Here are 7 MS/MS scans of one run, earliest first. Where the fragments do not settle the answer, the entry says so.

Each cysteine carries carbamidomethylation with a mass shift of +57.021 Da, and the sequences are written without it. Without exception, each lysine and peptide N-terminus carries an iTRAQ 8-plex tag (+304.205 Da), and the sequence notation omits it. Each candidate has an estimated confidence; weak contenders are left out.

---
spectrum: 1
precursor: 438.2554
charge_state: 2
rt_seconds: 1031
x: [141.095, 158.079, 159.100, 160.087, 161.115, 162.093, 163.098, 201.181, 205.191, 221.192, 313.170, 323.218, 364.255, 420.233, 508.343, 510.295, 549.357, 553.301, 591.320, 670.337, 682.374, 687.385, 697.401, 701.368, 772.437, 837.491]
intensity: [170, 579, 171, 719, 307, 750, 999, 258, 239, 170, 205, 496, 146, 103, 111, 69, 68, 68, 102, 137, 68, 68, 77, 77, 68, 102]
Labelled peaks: none
Peptide call: unknown

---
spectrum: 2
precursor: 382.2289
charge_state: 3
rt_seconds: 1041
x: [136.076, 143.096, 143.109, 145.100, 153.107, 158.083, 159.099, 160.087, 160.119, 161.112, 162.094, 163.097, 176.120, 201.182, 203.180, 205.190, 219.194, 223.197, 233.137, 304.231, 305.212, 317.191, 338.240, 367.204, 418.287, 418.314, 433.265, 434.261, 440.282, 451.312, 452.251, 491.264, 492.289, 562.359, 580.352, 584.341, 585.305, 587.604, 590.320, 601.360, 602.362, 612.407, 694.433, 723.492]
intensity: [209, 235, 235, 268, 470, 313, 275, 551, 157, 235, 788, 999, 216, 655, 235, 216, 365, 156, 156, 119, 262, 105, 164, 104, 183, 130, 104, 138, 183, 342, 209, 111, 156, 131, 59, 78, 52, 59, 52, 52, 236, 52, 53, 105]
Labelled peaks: none
Peptide call: not identified

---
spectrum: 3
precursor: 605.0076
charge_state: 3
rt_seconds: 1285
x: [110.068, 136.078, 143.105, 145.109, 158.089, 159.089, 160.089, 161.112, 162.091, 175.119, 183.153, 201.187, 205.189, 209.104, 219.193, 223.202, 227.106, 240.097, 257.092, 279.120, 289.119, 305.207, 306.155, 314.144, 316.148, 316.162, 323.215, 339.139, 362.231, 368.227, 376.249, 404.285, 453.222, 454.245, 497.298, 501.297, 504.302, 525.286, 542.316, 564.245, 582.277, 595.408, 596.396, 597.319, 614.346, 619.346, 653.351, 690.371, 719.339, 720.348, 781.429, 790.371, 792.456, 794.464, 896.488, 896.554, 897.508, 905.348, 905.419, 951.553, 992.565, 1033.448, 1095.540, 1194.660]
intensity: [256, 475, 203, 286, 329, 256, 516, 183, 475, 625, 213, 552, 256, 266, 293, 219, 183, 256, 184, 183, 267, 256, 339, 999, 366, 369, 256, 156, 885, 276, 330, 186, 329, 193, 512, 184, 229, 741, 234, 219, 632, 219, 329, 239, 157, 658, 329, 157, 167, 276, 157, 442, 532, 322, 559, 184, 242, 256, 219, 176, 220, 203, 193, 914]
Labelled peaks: none
Peptide call: unassigned

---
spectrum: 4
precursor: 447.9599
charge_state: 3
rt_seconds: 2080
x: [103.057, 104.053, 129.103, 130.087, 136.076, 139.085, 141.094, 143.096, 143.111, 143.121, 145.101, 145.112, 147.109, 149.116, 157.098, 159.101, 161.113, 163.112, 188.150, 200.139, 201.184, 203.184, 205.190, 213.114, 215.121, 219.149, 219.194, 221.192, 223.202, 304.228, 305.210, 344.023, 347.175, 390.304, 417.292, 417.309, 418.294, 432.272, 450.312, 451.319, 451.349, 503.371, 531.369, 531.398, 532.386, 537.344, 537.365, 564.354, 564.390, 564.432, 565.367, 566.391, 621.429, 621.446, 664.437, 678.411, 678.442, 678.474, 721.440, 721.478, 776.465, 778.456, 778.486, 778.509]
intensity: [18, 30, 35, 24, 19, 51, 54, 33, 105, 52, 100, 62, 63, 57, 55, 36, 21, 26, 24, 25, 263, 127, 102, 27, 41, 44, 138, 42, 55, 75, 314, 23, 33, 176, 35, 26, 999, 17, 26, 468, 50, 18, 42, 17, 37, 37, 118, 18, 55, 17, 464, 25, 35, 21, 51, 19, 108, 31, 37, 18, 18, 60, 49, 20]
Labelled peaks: 451.319 -> y1 +K | 621.429 -> y3 +GI | 678.442 -> y4 +G | 418.294 -> b1 +L | 565.367 -> b2 +F | 664.437 -> b3 +V | 778.486 -> b5 +GG | 390.304 -> a1 | 537.365 -> a2 | 129.103 -> VG-28 internal | 157.098 -> VG internal
Peptide call: LFVGGIK (confidence 0.85)

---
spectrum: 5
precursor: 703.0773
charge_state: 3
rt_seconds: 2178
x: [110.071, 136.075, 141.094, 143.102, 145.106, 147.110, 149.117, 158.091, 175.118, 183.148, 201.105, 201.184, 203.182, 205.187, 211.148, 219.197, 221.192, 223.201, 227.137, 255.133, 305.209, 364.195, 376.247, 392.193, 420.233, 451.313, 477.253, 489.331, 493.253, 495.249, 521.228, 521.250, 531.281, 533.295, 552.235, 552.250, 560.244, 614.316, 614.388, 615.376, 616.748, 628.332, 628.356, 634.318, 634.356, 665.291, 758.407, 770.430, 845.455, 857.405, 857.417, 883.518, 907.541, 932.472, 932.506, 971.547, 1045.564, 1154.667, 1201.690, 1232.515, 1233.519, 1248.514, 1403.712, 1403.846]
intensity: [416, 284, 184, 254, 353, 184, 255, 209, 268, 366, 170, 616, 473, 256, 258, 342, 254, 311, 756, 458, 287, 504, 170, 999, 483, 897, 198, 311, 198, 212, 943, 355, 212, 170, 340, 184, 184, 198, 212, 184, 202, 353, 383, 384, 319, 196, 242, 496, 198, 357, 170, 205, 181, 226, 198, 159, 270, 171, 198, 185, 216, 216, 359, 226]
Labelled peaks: none
Peptide call: no peptide assigned

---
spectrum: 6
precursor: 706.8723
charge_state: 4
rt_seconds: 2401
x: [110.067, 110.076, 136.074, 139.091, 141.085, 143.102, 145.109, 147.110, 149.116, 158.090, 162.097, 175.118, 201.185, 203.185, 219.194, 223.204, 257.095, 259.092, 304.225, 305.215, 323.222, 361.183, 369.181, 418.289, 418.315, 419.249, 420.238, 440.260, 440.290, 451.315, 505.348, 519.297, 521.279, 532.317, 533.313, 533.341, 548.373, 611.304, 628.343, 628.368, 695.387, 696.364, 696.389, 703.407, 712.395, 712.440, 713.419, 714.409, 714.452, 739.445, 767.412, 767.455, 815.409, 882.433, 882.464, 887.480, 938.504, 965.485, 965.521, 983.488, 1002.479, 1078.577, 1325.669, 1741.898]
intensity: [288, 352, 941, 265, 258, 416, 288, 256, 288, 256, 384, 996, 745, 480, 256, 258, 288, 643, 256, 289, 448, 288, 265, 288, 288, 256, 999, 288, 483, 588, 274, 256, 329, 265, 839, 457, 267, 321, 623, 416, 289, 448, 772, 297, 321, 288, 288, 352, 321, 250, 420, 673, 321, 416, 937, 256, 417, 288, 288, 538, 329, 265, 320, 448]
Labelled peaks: none
Peptide call: none found

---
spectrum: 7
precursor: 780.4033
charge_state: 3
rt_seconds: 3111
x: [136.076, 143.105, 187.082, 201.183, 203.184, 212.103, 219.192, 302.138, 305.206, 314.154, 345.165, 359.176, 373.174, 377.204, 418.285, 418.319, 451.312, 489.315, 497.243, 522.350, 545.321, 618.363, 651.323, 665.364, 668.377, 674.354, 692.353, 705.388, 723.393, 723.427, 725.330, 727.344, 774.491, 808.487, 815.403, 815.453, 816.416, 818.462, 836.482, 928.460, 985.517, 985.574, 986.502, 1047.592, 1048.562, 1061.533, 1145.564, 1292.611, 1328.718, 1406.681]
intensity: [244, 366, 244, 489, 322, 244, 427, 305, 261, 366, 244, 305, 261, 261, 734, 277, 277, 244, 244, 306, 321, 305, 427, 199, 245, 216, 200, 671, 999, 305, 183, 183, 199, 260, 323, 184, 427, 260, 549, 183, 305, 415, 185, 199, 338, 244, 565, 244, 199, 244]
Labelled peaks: 815.403 -> y6 | 985.517 -> y8 +GI | 1145.564 -> y9 +C | 1292.611 -> y10 +F | 1406.681 -> y11 +N | 723.393 -> b4 | 836.482 -> b5 +L | 1047.592 -> b7 +PN | 651.323 -> y5-17 | 618.363 -> b3-18 | 705.388 -> b4-18 | 818.462 -> b5-18 | 808.487 -> a5
Peptide call: LMSSLPNFCGIFNHLER (confidence 0.90)

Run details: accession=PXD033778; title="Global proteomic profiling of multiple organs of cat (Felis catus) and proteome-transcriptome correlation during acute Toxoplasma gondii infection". Source species: Felis catus. Conditions of this sample: time: 7 days post-infection. The peptides come from proteins digested with trypsin. What were the spectra measured on? TripleTOF 5600.